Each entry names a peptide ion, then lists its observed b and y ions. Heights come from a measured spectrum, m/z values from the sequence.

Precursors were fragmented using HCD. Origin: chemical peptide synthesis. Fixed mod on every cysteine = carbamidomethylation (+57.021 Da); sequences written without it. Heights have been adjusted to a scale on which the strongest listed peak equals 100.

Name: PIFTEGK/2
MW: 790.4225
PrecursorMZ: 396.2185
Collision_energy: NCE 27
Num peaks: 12
147.113 4 y1
204.134 27 y2
211.144 24 b2
333.177 13 y3
347.692 1 y6^2
358.213 4 b3
434.225 18 y4
459.260 2 b4
581.293 100 y5
588.303 2 b5
645.324 1 b6
694.377 39 y6

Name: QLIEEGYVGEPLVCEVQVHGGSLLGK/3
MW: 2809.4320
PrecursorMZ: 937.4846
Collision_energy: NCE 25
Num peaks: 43
147.113 2 y1
204.134 9 y2
242.150 42 b2
317.218 5 y3
355.234 28 b3
384.722 2 y8^2
430.302 1 y4
434.256 2 y9^2
484.277 11 b4
498.285 2 y10^2
547.819 3 y11^2
574.356 2 y6
612.341 2 y12^2
613.319 11 b5
631.377 12 y7
670.341 5 b6
692.356 10 y13^2
741.890 6 y14^2
768.436 16 y8
833.404 8 b7
846.959 68 y16^2
867.505 6 y9
911.480 12 y17^2
932.472 44 b8
939.991 100 y18^2
989.525 58 y19^2
995.563 8 y10
1071.057 20 y20^2
1090.538 2 b19^2
1094.632 5 y11
1099.567 56 y21^2
1118.536 5 b10
1164.089 28 y22^2
1223.674 4 y12
1228.610 37 y23^2
1285.152 23 y24^2
1328.673 1 b12
1332.671 1 b25^2
1341.694 2 y25^2
1383.705 12 y13
1482.773 3 y14
1692.910 7 y16
1878.974 1 y18

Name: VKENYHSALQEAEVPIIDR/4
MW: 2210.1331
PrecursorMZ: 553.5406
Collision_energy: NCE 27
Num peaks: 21
175.119 8 y1
307.187 53 y5^2
356.721 5 y6^2
357.213 2 b3
403.230 15 y3
433.882 4 b11^3
516.314 8 y4
521.769 8 b9^2
585.799 14 b10^2
613.367 100 y5
634.320 3 b5
650.320 36 b11^2
661.997 3 y17^3
685.839 36 b12^2
712.435 6 y6
720.888 2 y13^2
750.360 63 b13^2
771.378 3 b6
799.894 10 b14^2
841.478 5 y7
1042.532 4 b9

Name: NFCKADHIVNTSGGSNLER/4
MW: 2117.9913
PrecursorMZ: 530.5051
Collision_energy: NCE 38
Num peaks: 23
175.119 62 y1
209.126 1 y3^2
262.119 21 b2
304.162 50 y2
309.664 2 y5^2
410.201 1 y8^2
417.246 57 y3
422.149 9 b3
434.208 2 b11^3
437.187 47 b7^2
493.729 26 b8^2
531.289 64 y4
543.263 16 b9^2
600.285 18 b10^2
618.321 27 y5
621.281 2 b5
675.342 25 y6
732.363 100 y7
736.308 10 b6
819.396 13 y8
873.367 37 b7
986.451 11 b8
1085.520 6 b9

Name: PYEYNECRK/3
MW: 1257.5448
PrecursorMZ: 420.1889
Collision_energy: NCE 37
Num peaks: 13
147.113 50 y1
232.126 8 y3^2
261.123 100 b2
303.214 38 y2
353.669 13 y5^2
390.166 60 b3
435.200 22 y6^2
463.245 92 y3
553.229 13 b4
592.287 77 y4
706.330 90 y5
869.393 90 y6
998.436 39 y7

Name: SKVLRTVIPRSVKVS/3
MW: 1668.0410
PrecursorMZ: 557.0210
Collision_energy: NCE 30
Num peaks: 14
106.050 9 y1
205.118 12 y2
216.134 5 b2
386.737 2 y7^2
392.756 4 b7^2
449.298 5 b8^2
575.875 3 b10^2
668.925 5 b12^2
677.930 9 y12^2
727.464 16 y13^2
732.972 100 b13^2
772.468 9 y7
782.506 11 b14^2
897.588 2 b8

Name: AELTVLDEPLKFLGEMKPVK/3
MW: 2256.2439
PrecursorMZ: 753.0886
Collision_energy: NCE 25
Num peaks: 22
147.113 9 y1
201.087 67 b2
314.171 23 b3
343.234 9 y3
394.720 5 y7^2
415.219 21 b4
451.262 6 y8^2
514.287 13 b5
602.369 6 y5
693.913 11 y12^2
731.412 7 y6
735.416 12 b13^2
742.398 7 b7
758.434 18 y13^2
788.433 22 y7
815.947 47 y14^2
871.441 7 b8
872.489 100 y15^2
922.023 58 y16^2
972.547 93 y17^2
1029.089 66 y18^2
1056.077 8 b19^2

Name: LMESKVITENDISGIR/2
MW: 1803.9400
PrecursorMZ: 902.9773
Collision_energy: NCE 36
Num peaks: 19
175.119 22 y1
245.132 33 b2
288.203 2 y2
374.174 13 b3
432.257 8 y4
461.206 9 b4
545.341 45 y5
589.301 7 b5
630.811 10 b11^2
660.367 13 y6
688.370 27 b6
774.410 21 y7
801.454 3 b7
1004.501 85 y9
1117.585 100 y10
1216.653 71 y11
1260.614 8 b11
1344.748 10 y12
1431.780 11 y13

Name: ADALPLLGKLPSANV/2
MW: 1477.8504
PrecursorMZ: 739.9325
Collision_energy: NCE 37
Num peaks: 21
118.086 1 y1
187.071 31 b2
232.129 6 y2
258.108 100 b3
303.166 2 y3
371.193 4 b4
390.198 1 y4
449.771 1 y9^2
468.245 4 b5
487.251 39 y5
554.840 2 y11^2
581.329 3 b6
600.335 10 y6
694.413 1 b7
728.430 3 y7
751.435 1 b8
785.452 14 y8
879.530 1 b9
898.536 11 y9
1011.620 3 y10
1108.672 12 y11

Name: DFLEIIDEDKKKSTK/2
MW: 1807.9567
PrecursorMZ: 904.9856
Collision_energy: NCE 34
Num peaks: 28
147.113 9 y1
248.160 10 y2
263.103 100 b2
335.193 23 y3
376.187 59 b3
463.287 15 y4
482.277 1 y8^2
505.229 63 b4
539.791 2 y9^2
591.382 14 y5
596.333 5 y10^2
618.313 13 b5
652.875 8 y11^2
717.396 7 y12^2
719.477 16 y6
731.397 2 b6
773.938 6 y13^2
781.409 1 b13^2
831.933 1 b14^2
834.504 6 y7
847.472 3 y14^2
963.547 10 y8
1078.574 20 y9
1191.658 23 y10
1304.742 8 y11
1346.684 1 b11
1433.785 4 y12
1474.779 1 b12

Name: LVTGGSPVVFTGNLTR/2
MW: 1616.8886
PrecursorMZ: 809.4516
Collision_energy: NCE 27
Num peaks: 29
175.119 2 y1
213.160 19 b2
276.167 3 y2
314.207 6 b3
371.229 1 b4
389.251 2 y3
428.250 2 b5
503.294 1 y4
515.282 12 b6
552.314 27 y10^2
560.315 10 y5
595.830 4 y11^2
612.335 1 b7
624.341 1 y12^2
652.852 1 y13^2
661.363 17 y6
703.375 20 y14^2
711.404 4 b8
752.910 1 y15^2
808.431 40 y7
810.472 4 b9
907.500 28 y8
957.540 1 b10
1006.568 6 y9
1103.621 100 y10
1190.653 12 y11
1247.674 11 y12
1304.696 20 y13
1405.743 31 y14

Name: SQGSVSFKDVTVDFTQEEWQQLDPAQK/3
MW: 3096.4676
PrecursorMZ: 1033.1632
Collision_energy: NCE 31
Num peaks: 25
147.113 6 y1
216.098 12 b2
273.119 4 b3
275.171 11 y2
346.208 8 y3
360.151 5 b4
443.261 100 y4
558.288 24 y5
671.372 11 y6
675.830 5 b13^2
799.431 12 y7
799.888 2 b15^2
821.415 3 b8
927.489 11 y8
936.442 4 b9
1035.510 9 b10
1113.569 14 y9
1136.558 6 b11
1235.627 6 b12
1242.611 6 y10
1350.654 6 b13
1371.654 6 y11
1497.722 3 b14
1499.713 3 y12
1598.770 3 b15

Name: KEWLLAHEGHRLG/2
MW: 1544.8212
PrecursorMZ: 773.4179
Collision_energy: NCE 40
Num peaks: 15
258.145 28 b2
345.224 20 y3
403.207 19 y7^2
438.725 7 y8^2
444.224 16 b3
482.283 16 y4
495.267 5 y9^2
539.305 81 y5
557.308 15 b4
668.347 40 y6
805.406 64 y7
876.443 100 y8
989.528 73 y9
1102.612 40 y10
1288.691 14 y11